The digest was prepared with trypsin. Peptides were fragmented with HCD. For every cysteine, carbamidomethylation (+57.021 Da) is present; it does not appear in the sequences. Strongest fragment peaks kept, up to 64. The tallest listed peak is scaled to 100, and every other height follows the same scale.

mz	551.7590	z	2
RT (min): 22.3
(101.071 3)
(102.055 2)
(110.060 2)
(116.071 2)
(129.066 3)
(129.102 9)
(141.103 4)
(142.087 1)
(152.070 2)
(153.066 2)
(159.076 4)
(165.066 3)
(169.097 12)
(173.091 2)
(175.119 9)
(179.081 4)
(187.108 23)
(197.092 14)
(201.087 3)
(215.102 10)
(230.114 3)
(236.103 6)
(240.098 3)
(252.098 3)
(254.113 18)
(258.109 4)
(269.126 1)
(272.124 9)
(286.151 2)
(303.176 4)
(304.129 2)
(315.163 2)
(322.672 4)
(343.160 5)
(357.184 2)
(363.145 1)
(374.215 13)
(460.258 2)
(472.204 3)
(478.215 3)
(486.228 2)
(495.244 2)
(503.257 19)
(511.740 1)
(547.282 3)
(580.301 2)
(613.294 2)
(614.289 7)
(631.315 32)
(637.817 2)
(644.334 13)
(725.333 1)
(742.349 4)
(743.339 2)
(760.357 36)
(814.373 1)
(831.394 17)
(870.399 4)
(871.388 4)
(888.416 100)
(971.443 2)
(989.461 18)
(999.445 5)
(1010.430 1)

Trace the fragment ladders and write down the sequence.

The neutral mass of the precursor (m/z 551.7590, 2+) is 1101.503 Da.

y series | from C-terminus | start H2O + H+ (19.018):
y1 175.119: +156.101 = R
y2 303.176: +128.057 = Q
y3 374.215: +71.039 = A
y4 503.257: +129.042 = E
y5 631.315: +128.058 = Q
y6 760.357: +129.042 = E
y7 831.394: +71.037 = A
y8 888.416: +57.022 = G
y9 989.461: +101.045 = T
Subtract the last y ion from the whole peptide (MH+): 113.05 = A with the terminal +42.01

The b-ion series, read from the N-terminus, with a start of 1.007 (one proton):
b2 215.102: +214.095 = a gap that fits D + V (order open)
b3 272.124: +57.022 = G
b4 343.160: +71.036 = A
b5 472.204: +129.044 = E

Peptide match [Acetyl]-ATGAEQEAQR; calc. mass 1101.505 Da.

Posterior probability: 99%
Matched peaks: 101.071 [imm Q], 102.055 [imm E], 129.066 [internal GA], 159.076 [internal TG], 173.091 [internal AE-CO], 175.119 [y1], 187.108 [a2], 197.092 [b2-H2O], 201.087 [internal AE], 215.102 [b2], 230.114 [internal TGA], 240.098 [internal EQ-H2O], 254.113 [b3-H2O], 258.109 [internal EQ], 272.124 [b3], 286.151 [y2-NH3], 303.176 [y2], 315.163 [a4], 343.160 [b4], 357.184 [y3-NH3], 374.215 [y3], 472.204 [b5], 486.228 [y4-NH3], 503.257 [y4], 614.289 [y5-NH3], 631.315 [y5], 742.349 [y6-H2O], 760.357 [y6], 814.373 [y7-NH3], 831.394 [y7], 870.399 [y8-H2O], 871.388 [y8-NH3], 888.416 [y8], 989.461 [y9]